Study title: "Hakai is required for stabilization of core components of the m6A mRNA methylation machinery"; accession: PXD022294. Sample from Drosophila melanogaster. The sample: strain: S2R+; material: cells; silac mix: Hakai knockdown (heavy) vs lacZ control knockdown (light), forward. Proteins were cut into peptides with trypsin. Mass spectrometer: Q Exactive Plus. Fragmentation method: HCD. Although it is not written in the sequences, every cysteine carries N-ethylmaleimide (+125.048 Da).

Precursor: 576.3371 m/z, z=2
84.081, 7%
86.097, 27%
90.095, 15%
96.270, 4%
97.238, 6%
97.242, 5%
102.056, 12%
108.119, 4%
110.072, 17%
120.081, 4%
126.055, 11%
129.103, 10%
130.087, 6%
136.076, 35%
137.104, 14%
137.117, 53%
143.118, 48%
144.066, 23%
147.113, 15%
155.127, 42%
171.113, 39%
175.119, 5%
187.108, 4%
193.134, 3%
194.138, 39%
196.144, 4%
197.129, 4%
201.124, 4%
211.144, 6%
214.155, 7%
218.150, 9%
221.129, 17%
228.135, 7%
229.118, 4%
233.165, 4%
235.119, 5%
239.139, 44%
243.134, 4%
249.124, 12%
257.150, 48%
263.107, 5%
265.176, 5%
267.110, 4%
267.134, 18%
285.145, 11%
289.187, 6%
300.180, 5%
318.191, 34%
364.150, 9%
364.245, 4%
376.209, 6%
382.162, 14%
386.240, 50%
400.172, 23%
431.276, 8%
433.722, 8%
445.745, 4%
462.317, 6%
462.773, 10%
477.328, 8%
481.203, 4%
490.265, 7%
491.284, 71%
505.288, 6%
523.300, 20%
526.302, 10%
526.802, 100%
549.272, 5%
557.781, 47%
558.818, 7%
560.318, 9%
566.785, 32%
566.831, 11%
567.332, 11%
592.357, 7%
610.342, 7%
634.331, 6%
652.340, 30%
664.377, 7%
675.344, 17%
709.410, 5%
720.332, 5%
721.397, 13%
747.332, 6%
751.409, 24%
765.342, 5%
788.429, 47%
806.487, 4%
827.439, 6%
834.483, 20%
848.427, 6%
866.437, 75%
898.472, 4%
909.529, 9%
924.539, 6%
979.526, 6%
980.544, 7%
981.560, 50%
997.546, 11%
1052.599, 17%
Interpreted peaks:
- y1 +K(+8), 155.127
- y2 +Y, 318.191
- y3 +I, 431.276
- y4 +E, 560.318
- y5 +D, 675.344
- y6 +L, 788.429
- y7 +K(+8), 924.539
- y7(2+), 462.773
- y8 +G, 981.560
- y8(2+), 491.284
- y9 +A, 1052.599
- y9(2+), 526.802
- b2 +VA, 171.113
- b3 +G, 228.135
- b4 +K(+8), 364.245
- b5 +L, 477.328
- b6 +D, 592.357
- b7 +E, 721.397
- b8 +I, 834.483
- b9 +Y, 997.546
- y1-H2O, 137.117
- y2-H2O, 300.180
- a2, 143.118
- a8, 806.487
- p-H2O(2+), 567.332
- int. GK(+8), 194.138
- int. LD-CO, 201.124
- int. LD, 229.118
- int. EI, 243.134
- int. AGK(+8), 265.176
- immonium L/I, 86.097
- immonium E, 102.056
- immonium Y, 136.076
Suggested sequence: VAGK(+8)LDEIYK(+8)
Reliability: confident
Calculated monoisotopic mass: 1150.6569 Da
Bonds covered: 9 of 9
Observed mass: 1150.660 Da
Residues whose order the peaks leave open: none